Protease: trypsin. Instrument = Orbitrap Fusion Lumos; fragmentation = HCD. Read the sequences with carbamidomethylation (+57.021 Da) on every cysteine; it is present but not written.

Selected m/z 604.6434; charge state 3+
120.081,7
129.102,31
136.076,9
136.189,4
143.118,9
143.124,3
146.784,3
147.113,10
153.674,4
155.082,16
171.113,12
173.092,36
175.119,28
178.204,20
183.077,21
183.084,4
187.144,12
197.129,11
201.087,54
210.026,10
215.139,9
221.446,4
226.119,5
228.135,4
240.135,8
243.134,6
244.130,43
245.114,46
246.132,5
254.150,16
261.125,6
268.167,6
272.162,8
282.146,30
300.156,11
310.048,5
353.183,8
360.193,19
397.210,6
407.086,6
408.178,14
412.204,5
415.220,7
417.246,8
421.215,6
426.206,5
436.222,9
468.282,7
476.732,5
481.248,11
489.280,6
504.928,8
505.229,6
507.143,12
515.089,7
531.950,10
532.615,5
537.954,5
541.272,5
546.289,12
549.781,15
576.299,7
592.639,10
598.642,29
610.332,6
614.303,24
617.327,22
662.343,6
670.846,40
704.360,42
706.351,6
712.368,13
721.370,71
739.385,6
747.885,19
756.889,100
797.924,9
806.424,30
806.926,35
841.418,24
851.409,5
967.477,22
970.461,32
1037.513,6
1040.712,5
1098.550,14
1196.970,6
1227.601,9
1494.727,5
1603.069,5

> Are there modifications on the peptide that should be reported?
None to report.

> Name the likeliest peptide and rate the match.
EAVATLEKEHSAELER (almost certain, 99%)

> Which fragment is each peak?
int AV-CO (143.118); int AV (171.113); a(2) (173.092); y(1) (175.119); b(2)-H2O (183.077); int TL-CO (187.144); int TL-H2O (197.129); b(2) (201.087); int TL (215.139); int LE (243.134); a(3) (272.162); b(3)-H2O (282.146); b(3) (300.156); b(4)-H2O (353.183); y(7)-H2O^2 (412.204); int ATLE (415.220); y(3) (417.246); y(7)^2 (421.215); y(8)-H2O^2 (476.732); y(13)^3 (504.928); y(14)^3 (537.954); y(9)-NH3^2 (541.272); y(4) (546.289); y(9)^2 (549.781); prec-H2O^3 (598.642); y(10)^2 (614.303); y(5) (617.327); y(11)^2 (670.846); y(6) (704.360); y(12)-H2O^2 (712.368); y(12)^2 (721.370); y(13)-H2O^2 (747.885); y(13)^2 (756.889); y(14)^2 (806.424); y(14)^2 iso1 (806.926); y(7) (841.418); y(8) (970.461); y(9) (1098.550); y(10) (1227.601)